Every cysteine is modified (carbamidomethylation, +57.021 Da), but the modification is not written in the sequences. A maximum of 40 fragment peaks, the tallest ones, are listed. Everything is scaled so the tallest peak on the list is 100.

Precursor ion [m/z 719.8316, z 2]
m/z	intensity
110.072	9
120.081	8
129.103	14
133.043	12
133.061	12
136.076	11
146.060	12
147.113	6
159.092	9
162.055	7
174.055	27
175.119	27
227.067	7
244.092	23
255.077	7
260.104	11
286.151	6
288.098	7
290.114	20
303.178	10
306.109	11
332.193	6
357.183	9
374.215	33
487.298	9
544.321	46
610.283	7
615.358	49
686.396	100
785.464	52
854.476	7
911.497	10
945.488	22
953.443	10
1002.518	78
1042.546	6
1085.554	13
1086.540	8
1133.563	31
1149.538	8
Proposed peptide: AW[Dioxidation]M[Oxidation]GCVAAGIAQR
Estimated confidence: 90%
Modified residues: dioxidation on W2 and oxidation on M3
Elemental formula: C59H95N19O19S2
Monoisotopic mass: 1437.6493 Da
Mass error: -0.5 ppm
Protein: Acyl-CoA dehydrogenase, C-terminal domain protein (ANACAC_01346, B0MCQ4)
Taxon: Anaerostipes caccae
Observed mass: 1437.649 Da
Order not fixed by the main ion series: A1-W2
Interpreted peaks:
110.072	9	none
120.081	8	none
129.103	14	none
133.043	12	imm C(cam)
133.061	12	none
136.076	11	none
146.060	12	none
147.113	6	none
159.092	9	imm W
162.055	7	none
174.055	27	none
175.119	27	y(1)
227.067	7	none
244.092	23	none
255.077	7	none
260.104	11	none
286.151	6	y(2)-NH3
288.098	7	none
290.114	20	b(2)
303.178	10	y(2)
306.109	11	none
332.193	6	none
357.183	9	none
374.215	33	y(3)
487.298	9	y(4)
544.321	46	y(5)
610.283	7	none
615.358	49	y(6)
686.396	100	y(7)
785.464	52	y(8)
854.476	7	none
911.497	10	none
945.488	22	y(9)
953.443	10	none
1002.518	78	y(10)
1042.546	6	none
1085.554	13	y(11)-CH4SO
1086.540	8	none
1133.563	31	none
1149.538	8	none

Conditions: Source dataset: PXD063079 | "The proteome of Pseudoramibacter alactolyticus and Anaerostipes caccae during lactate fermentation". The study's record names Anaerostipes caccae and Pseudoramibacter alactolyticus. Sample details: material: cells; time: mid-exponential phase. For digestion, trypsin was used. Recorded with HCD fragmentation (instrument: Q Exactive).